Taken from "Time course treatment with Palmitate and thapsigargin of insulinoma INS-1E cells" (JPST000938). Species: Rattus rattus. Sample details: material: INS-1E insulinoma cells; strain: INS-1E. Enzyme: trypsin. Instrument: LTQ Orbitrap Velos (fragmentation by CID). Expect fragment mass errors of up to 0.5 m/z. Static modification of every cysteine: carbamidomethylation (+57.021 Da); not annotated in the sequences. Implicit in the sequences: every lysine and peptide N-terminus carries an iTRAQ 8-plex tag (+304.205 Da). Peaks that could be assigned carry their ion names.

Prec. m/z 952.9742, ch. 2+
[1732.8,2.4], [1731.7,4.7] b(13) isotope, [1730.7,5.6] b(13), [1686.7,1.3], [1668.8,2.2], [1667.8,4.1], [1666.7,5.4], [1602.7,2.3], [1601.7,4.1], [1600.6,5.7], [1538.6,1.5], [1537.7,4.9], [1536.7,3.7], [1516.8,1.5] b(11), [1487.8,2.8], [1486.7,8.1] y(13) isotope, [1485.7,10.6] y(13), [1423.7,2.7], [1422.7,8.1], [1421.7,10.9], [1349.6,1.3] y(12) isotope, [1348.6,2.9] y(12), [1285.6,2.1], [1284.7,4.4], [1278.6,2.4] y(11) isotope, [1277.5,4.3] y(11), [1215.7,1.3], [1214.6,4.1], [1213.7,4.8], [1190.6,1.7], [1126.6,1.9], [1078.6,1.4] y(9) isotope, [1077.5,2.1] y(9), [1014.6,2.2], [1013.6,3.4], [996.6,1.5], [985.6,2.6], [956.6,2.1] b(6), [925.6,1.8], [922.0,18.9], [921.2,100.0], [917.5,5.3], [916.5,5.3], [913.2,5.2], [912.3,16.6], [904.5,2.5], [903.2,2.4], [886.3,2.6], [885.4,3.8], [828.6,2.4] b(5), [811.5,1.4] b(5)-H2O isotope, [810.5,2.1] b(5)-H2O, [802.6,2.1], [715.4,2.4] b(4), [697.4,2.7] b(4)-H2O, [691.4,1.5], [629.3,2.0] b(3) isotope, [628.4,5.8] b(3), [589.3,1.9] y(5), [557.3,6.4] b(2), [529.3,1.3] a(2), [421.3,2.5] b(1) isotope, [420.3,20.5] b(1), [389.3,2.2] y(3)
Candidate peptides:
1. DHASIQM[+15.9949]NVAEVDR, probability 0.99
Modified residues: oxidation on M7
Elemental formula: C71[13C]7H129N24[15N]O28S
Theoretical neutral mass: 1903.9365 Da
Intensity explained: 28%
Bonds covered: 9 of 13
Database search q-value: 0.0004
Measured neutral mass: 1903.934 Da
Order not shown by the fragments: M7-V9, A10-E11, V12-D13